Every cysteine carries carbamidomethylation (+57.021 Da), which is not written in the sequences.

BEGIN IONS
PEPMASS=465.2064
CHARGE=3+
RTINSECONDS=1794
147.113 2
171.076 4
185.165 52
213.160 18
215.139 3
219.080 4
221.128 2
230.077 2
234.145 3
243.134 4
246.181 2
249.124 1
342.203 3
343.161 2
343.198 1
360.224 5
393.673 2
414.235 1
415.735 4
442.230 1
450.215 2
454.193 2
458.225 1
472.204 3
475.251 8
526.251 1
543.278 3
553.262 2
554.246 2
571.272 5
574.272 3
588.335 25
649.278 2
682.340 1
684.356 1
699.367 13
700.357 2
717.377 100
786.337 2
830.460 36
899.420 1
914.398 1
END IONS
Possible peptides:
- DMTFLHEGNDSK (highly likely)
Modified residues: none
Chemical formula: C58H88N16O22S
Theoretical neutral mass: 1392.5980 Da
Error: -0.4 ppm
Matched intensity: 6%
Cleavages seen: 6 of 11
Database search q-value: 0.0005
Fragment annotation: 147.113 (y1), 234.145 (y2), 649.278 (y6), 786.337 (y7), 393.673 (y7(2+)), 899.420 (y8), 450.215 (y8(2+)), 574.272 (y10(2+)), 219.080 (a2)

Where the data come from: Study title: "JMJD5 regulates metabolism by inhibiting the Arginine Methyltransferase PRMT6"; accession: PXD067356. Species listed for the study: Homo sapiens and Mus musculus. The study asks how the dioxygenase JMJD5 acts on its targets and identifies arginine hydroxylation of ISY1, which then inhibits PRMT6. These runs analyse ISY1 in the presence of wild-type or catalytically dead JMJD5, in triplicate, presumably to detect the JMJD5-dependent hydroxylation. Recorded for this sample: genotype: JMJD5 wild type. The digest was prepared with trypsin. Instrument: Orbitrap Fusion Lumos; fragmentation: HCD.